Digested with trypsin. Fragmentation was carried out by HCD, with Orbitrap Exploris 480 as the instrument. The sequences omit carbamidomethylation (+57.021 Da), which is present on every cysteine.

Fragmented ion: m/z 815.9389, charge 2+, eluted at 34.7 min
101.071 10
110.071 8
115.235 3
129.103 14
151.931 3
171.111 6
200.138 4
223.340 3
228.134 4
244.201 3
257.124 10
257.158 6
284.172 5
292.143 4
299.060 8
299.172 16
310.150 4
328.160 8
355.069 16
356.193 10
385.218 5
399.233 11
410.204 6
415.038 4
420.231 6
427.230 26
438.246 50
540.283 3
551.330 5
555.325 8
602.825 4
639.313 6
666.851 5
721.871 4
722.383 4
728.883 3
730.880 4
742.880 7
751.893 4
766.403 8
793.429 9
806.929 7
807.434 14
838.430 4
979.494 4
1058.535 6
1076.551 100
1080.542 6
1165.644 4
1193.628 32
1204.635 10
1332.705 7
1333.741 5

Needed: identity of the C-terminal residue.
Lysine, K.

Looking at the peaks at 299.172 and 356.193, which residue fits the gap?
Here the gap is 57.021, a match for glycine (G) with its residue mass of 57.021.

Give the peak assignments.
* 284.172 = y2 +HK
* 438.246 = y4 +PG
* 551.330 = y5 +L
* 793.429 = y8 +GGQ
* 979.494 = y10 +GE
* 1076.551 = y11 +P
* 1204.635 = y12 +K
* 602.825 = y12^2+
* 1332.705 = y14 +GA
* 666.851 = y14^2+
* 730.880 = y15^2+ +Q
* 766.403 = y16^2+ +A
* 171.111 = b2 +VA
* 299.172 = b3 +Q
* 356.193 = b4 +G
* 427.230 = b5 +A
* 555.325 = b6 +K
* 1080.542 = b12
* 1193.628 = b13 +L
* 742.880 = b16^2+ +PGH
* 129.103 = y1-H2O
* 1058.535 = y11-H2O
* 410.204 = b5-NH3
* 399.233 = a5
* 806.929 = p-H2O^2+
* 200.138 = internal AK
* 257.124 = internal AQG
* 257.158 = internal GAK
* 292.143 = internal PGH
* 328.160 = internal AQGA
* 385.218 = internal QGAK
* 101.071 = Q immonium
* 110.071 = H immonium
* 807.434 = p-H2O^2+ iso1

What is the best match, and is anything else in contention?
1) VAQGAKPGEGGQLPGHK (0.99)

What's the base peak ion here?
The ion y11 gives the peak at m/z 1076.551; it corresponds to the last 11 residues (PGEGGQLPGHK), charge 1+.

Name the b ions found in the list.
b2, b3, b4, b5, b6, b12, b13 and b16.

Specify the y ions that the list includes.
y2, y4, y5, y8, y10, y11, y12, y14, y15 and y16.

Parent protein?
Glutamate synthase [NADPH] large chain (gltB, Q1MBV9, Rhizobium johnstonii), residues 997 to 1013; number of other genes with the same peptide: 11.